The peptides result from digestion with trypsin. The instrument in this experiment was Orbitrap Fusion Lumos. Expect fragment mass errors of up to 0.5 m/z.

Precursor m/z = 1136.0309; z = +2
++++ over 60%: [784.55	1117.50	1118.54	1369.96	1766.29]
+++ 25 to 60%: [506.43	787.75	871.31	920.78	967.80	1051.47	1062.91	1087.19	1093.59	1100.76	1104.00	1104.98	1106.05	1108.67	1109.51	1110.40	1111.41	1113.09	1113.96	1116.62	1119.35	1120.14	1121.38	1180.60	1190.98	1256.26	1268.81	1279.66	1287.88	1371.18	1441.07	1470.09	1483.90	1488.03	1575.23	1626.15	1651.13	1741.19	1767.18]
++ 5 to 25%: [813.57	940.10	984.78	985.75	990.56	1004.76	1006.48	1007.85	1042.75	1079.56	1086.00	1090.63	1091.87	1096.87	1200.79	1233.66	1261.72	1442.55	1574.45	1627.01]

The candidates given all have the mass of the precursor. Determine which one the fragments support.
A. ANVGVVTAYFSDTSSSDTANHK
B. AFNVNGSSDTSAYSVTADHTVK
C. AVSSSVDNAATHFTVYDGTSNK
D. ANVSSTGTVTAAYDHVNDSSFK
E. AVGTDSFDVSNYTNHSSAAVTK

The answer is AVSSSVDNAATHFTVYDGTSNK, option C.

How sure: 98%
Peak assignments: y(5) at 506.43 | y(7) at 784.55 | b(9)-H2O or y(15)^2+ at 813.57 | y(16)^2+ at 871.31 | y(17)^2+ at 920.78 | y(9)-NH3 at 967.80 | y(9) at 984.78 | y(19)^2+ at 1007.85 | y(20)^2+ at 1051.47 | y(21)^2+ at 1100.76 | y(11) at 1268.81 | b(13) at 1287.88 | y(12) at 1369.96 | y(13) at 1441.07 | b(15) at 1488.03 | y(15) at 1626.15 | y(15) iso1 at 1627.01 | b(16) at 1651.13 | y(16) at 1741.19 | b(17) at 1766.29 | b(17) iso1 at 1767.18